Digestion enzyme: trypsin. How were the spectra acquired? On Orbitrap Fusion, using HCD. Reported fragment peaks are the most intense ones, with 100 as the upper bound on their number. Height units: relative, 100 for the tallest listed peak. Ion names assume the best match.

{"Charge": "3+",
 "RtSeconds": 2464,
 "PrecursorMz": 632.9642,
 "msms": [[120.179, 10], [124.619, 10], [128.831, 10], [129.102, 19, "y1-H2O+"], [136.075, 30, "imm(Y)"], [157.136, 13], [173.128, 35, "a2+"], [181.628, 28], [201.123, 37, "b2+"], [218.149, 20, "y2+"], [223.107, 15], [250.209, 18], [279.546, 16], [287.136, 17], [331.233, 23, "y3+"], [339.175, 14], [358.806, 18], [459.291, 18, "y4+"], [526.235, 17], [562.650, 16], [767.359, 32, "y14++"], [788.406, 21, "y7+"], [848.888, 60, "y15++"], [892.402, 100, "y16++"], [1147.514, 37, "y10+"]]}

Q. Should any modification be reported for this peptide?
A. No modifications to list.

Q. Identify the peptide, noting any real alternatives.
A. ISYGSNKDDEEAEQLAK, high, 99%